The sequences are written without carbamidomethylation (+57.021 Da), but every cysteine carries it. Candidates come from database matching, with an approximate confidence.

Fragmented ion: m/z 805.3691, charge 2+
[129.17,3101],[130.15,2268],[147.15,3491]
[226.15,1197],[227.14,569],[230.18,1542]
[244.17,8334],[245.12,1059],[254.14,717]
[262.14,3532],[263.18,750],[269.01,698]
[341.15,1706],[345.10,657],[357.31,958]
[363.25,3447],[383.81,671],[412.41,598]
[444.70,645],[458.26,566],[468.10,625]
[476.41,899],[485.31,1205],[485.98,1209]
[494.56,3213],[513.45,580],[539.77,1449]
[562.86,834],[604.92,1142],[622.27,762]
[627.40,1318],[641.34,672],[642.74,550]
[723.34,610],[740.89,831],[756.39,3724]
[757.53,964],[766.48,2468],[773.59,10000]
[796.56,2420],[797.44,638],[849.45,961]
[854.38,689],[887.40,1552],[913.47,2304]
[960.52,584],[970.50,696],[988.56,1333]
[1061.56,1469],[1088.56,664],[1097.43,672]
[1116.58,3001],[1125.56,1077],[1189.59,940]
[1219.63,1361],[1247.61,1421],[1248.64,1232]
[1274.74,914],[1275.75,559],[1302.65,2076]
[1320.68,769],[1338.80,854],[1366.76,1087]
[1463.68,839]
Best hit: ERVQGADMTQMTDK [99%]
PTMs: none | Theoretical neutral mass: 1608.7236 Da | Mass error: +0.0 ppm | Share of listed intensity explained: 51% | Bonds covered: 10 of 13 | Source protein: Broad-specificity linear acyl-CoA dehydrogenase FadE5 (fadE5, Q3L887) | Species: Mycolicibacterium smegmatis | Measured neutral mass: 1608.724 Da
Peak assignments:
[129.17,3101] "y1-H2O",[130.15,2268] "?",[147.15,3491] "y1"
[226.15,1197] "?",[227.14,569] "?",[230.18,1542] "?"
[244.17,8334] "y2-H2O",[245.12,1059] "?",[254.14,717] "?"
[262.14,3532] "y2",[263.18,750] "?",[269.01,698] "?"
[341.15,1706] "?",[345.10,657] "y3-H2O",[357.31,958] "a3"
[363.25,3447] "y3",[383.81,671] "?",[412.41,598] "?"
[444.70,645] "?",[458.26,566] "?",[468.10,625] "?"
[476.41,899] "y8-H2O 2+ or y4-H2O",[485.31,1205] "a4 or y8 2+",[485.98,1209] "?"
[494.56,3213] "?",[513.45,580] "b4",[539.77,1449] "?"
[562.86,834] "?",[604.92,1142] "?",[622.27,762] "y5"
[627.40,1318] "?",[641.34,672] "b6",[642.74,550] "?"
[723.34,610] "y6",[740.89,831] "y13 2+",[756.39,3724] "b7"
[757.53,964] "b7 13C",[766.48,2468] "?",[773.59,10000] "?"
[796.56,2420] "precursor-H2O 2+",[797.44,638] "?",[849.45,961] "?"
[854.38,689] "y7",[887.40,1552] "b8",[913.47,2304] "?"
[960.52,584] "a9",[970.50,696] "b9-H2O",[988.56,1333] "b9"
[1061.56,1469] "?",[1088.56,664] "a10",[1097.43,672] "y10"
[1116.58,3001] "b10",[1125.56,1077] "?",[1189.59,940] "?"
[1219.63,1361] "a11",[1247.61,1421] "b11",[1248.64,1232] "b11 13C"
[1274.74,914] "?",[1275.75,559] "?",[1302.65,2076] "?"
[1320.68,769] "a12",[1338.80,854] "?",[1366.76,1087] "?"
[1463.68,839] "b13"

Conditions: In terms of species, the sample is from Mycolicibacterium smegmatis. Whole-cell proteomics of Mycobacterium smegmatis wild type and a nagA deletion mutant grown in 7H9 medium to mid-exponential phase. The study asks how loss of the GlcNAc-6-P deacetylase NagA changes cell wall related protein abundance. Recorded for this sample: material: whole cells; medium: Middlebrook 7H9; time: mid-exponential phase (OD600 0.8); genotype: wild type. Proteolysis was carried out with trypsin. Acquisition was done on Orbitrap Fusion. Low-resolution MS/MS; allow 0.5 m/z on fragment masses.